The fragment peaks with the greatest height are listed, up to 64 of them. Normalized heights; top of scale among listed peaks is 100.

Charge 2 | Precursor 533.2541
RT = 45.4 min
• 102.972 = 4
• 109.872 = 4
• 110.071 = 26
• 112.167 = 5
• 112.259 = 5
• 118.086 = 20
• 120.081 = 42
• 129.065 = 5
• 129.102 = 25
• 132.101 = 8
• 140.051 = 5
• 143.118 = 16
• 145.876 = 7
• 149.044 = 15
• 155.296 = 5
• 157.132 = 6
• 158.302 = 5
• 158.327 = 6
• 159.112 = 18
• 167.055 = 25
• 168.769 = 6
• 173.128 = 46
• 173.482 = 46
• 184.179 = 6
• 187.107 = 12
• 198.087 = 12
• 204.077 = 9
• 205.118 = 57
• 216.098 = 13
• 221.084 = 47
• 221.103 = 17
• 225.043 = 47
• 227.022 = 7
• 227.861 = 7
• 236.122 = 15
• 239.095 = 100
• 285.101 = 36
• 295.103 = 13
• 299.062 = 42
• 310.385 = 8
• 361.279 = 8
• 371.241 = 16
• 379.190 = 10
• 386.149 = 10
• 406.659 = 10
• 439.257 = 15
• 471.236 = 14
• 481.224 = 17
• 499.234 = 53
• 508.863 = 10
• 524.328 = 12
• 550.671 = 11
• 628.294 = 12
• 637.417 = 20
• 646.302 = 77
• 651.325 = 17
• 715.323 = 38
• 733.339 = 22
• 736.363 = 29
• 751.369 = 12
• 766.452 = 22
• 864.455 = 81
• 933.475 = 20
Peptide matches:
1) HM[Oxidation]TIFSQSV (99%)
Chemical formula: C46H72N12O15S
Monoisotopic mass: 1064.4961 Da
Mass error: -2.3 ppm
Explained intensity: 34%
Bonds covered: 7 of 8
Protein match: THO complex subunit 6 (THOC6, Q86W42)
Residues: 24-32
Taxon: Homo sapiens
Observed mass: 1064.494 Da
Stretches of unproven order: H1-M2
Fragment annotation: 118.086 = y1, 205.118 = y2, 285.101 = b2, 386.149 = b3, 499.234 = b4, 646.302 = b5, 733.339 = b6, 187.107 = y2-H2O, 221.103 = b2-CH4SO, 481.224 = b4-H2O, 628.294 = b5-H2O, 715.323 = b6-H2O, 471.236 = a4, 110.071 = H immonium, 120.081 = F immonium

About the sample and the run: Source organism: Homo sapiens. Sample conditions: run type: fraction series; strain: SK-N-MC expressing HLA-A*02:01; material: cells; health: Ewing sarcoma; treatment: untreated; extract: HLA class I peptides (bb7.2 immunoprecipitation); fraction: 10. These are peptides measured without any protease digest. What were the spectra measured on? Orbitrap Fusion.